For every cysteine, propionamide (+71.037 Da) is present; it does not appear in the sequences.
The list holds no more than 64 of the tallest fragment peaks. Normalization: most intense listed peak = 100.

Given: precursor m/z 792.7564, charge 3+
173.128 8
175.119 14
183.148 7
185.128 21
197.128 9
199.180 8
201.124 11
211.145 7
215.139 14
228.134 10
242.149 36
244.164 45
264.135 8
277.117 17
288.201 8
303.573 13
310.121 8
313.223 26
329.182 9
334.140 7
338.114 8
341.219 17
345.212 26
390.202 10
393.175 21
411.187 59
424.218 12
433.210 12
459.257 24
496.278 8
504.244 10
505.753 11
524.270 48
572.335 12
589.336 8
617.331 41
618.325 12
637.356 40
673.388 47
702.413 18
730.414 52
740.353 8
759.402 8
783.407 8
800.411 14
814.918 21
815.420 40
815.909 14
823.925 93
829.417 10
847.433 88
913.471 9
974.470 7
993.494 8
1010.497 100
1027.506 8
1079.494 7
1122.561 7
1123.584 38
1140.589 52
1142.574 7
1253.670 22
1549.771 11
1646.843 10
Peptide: IAGVFEIPPSEILYCTLNTPK
Probability correct: 99%
PTMs: only the fixed ones
Calculated monoisotopic mass: 2375.2447 Da
Precursor error: +1.1 ppm
Bond coverage: 15 of 20
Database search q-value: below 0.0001
Source protein: PDZ domain-containing protein GIPC2 (GIPC2, Q1JQD4)
Location: 70-90
Precursor neutral mass: 2375.247 Da
Peaks accounted for: 183.148: int(IP-CO) | 185.128: b2 | 197.128: int(TL-H2O) | 211.145: int(IP) | 215.139: int(TL) | 228.134: int(LN) | 242.149: b3 | 244.164: y2 | 277.117: int(FE) | 310.121: int(YC-CO) | 313.223: a4 | 329.182: int(TLN) | 338.114: int(YC) | 341.219: b4 | 345.212: y3 | 390.202: int(FEI) | 411.187: int(PPSE) | 424.218: y7++ | 433.210: int(GVFE) | 459.257: y4 | 505.753: y8++ | 524.270: int(PPSEI) | 572.335: y5 | 589.336: a6 | 617.331: b6 | 637.356: int(PPSEIL) | 673.388: y6 | 702.413: a7 | 730.414: b7 | 814.918: y14-H2O++ | 815.420: y14-NH3++ | 823.925: y14++ | 829.417: y7-H2O | 847.433: y7 | 1010.497: y8 | 1123.584: y9 | 1140.589: b11 | 1253.670: b12 | 1549.771: y13 | 1646.843: y14

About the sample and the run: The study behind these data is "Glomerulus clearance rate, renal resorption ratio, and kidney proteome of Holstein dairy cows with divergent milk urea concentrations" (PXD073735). In terms of species, the sample is from Bos taurus. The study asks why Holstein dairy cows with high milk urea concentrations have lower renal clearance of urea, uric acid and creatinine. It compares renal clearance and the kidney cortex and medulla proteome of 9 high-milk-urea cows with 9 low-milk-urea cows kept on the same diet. Recorded for this sample: strain: German Holstein; material: kidney cortex and medulla; medium: total mixed ration, 15% crude protein. The proteins underwent trypsin digestion. Measurements were performed with Q Exactive HF as the instrument.